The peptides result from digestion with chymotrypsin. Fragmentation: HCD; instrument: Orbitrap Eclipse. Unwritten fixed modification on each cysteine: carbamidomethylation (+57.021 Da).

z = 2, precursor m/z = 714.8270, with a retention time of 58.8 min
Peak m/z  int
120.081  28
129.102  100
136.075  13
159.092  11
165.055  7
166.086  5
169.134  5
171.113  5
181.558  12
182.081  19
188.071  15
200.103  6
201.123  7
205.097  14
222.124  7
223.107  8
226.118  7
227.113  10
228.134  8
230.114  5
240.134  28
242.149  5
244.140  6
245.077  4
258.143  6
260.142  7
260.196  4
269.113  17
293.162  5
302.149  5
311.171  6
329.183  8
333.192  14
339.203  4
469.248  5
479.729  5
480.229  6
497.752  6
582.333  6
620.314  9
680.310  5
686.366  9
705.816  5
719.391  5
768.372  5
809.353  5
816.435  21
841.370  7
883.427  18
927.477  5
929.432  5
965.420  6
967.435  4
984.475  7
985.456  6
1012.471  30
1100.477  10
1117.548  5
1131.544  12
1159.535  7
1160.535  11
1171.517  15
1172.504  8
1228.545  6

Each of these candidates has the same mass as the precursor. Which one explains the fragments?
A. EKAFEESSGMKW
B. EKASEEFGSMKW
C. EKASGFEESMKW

Candidate C.

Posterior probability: 99%
Matched peaks: 205.097 (y(1)) | 333.192 (y(2)) | 680.310 (y(5)) | 809.353 (y(6)) | 1100.477 (y(9)) | 1171.517 (y(10)) | 258.143 (b(2)) | 329.183 (b(3)) | 620.314 (b(6)) | 965.420 (b(9)) | 240.134 (b(2)-H2O) | 311.171 (b(3)-H2O) | 705.816 (precursor-H2O^2+) | 120.081 (imm. F) | 159.092 (imm. W)